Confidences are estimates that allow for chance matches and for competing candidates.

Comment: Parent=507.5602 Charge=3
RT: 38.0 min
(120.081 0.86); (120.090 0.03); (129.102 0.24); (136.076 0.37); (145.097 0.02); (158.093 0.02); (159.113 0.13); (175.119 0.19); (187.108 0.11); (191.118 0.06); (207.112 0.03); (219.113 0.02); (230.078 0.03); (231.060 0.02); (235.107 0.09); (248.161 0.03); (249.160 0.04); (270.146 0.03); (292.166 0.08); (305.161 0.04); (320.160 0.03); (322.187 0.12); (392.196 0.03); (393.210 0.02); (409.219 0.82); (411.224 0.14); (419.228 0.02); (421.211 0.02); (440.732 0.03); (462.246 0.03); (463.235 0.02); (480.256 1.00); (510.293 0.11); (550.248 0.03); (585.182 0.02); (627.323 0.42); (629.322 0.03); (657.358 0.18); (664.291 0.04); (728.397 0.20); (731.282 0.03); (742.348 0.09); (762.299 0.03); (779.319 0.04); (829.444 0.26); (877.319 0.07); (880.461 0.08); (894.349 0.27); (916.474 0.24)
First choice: YKEENDDFASFR
Match probability: 0.98
Not ruled out: -
Chemical formula: C67H93N17O24
Theoretical neutral mass: 1519.6579 Da
Bond coverage: 10 of 11
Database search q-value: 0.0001
Observed mass: 1519.659 Da
Peak identities:
y4 480.256
imm F 120.081
y3 409.219
y5 627.323
imm Y 136.076
b7 894.349
y1 175.119
y2 322.187
y6 742.348
SF internal 235.107
b2 292.166
b7-17 877.319
FA-28 internal 191.118
y2-17 305.161
b5 664.291
b6 779.319
b4 550.248
y4-18 462.246
b6-17 762.299
y3-17 392.196
SF-28 internal 207.112
ND internal 230.078
FA internal 219.113
y4-17 463.235
y1-17 158.093
b3 421.211
DD internal 231.060
a3 393.210
Probably co-isolated: VSTAFVYTK/2 at m/z 508.28, with b2 187.108, y2 248.161, y3 411.224, y4 510.293, y5 657.358, y6 728.397, y7 829.444, y8 916.474

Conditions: The sample analysed here came from Homo sapiens. Plasma depleted of six abundant proteins (Hu6 affinity cartridge), short SDS-PAGE migration, single band excised, trypsin digestion, label-free LC-MS/MS on Q Exactive HF. Proteins were cut into peptides with trypsin. Analysis was carried out on Q Exactive HF.